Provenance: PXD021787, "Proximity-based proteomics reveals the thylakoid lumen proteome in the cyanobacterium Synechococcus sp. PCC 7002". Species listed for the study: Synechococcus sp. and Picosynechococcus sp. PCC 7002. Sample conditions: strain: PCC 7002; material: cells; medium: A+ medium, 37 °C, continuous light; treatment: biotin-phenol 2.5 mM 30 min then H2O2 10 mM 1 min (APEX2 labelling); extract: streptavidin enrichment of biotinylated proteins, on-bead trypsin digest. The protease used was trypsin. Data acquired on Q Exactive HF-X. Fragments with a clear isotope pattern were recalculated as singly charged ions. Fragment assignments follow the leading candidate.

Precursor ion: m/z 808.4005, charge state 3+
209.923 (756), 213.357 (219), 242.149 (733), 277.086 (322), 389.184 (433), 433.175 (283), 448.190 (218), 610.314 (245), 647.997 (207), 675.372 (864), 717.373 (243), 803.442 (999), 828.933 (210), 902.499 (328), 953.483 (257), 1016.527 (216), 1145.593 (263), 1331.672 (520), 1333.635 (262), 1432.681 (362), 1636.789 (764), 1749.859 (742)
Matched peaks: y6 at 675.372, y7 at 803.442, y8 at 902.499, y10 at 1145.593, y12 at 1331.672, y13 at 1432.681, y15 at 1636.789, y16 at 1749.859, y18++ at 953.483, b3 at 242.149, b4 at 389.184, b7-CH4SO at 610.314, int M(ox)E at 277.086, int M(ox)EGV at 433.175
Putative IDs:
  AGLM(ox)EGVLGFTGEENVQGESVKR, high
Modifications: oxidation on M4
Molecular formula: C102H167N29O37S
Theoretical neutral mass: 2422.1798 Da
Mass error: -0.1 ppm
Share of listed intensity explained: 75%
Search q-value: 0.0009
Observed mass: 2422.180 Da